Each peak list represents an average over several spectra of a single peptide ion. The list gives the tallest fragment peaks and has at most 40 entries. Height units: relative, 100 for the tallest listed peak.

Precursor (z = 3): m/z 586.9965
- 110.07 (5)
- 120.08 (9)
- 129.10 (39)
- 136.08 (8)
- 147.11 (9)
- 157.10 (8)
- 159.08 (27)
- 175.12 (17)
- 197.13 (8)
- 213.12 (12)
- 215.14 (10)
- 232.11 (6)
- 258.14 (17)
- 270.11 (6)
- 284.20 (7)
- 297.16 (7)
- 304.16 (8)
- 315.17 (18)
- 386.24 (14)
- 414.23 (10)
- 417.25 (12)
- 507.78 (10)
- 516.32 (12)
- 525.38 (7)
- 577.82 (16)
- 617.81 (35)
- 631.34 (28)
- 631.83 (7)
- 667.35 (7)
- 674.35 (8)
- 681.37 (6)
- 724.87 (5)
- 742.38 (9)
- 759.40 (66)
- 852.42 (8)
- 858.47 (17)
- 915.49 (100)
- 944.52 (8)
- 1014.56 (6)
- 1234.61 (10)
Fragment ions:
  175.12 y1
  852.42 y7
  1234.61 y11
  617.81 y11++
  674.35 y12++
  525.38 b5
  120.08 immonium F
Likeliest peptide: KAVLLPGDLSDEKFAR [strong]
Modified residues: none | Share of listed intensity explained: 15% | Cleavages seen: 4 of 15 | From protein: Uncharacterized oxidoreductase YghA (yghA, P0AG84) | Protein's organism: Escherichia coli | Residues the ladder does not order: K1-L4, P6-L9, S10-A15

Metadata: This one is from Escherichia coli. Frag. method: HCD.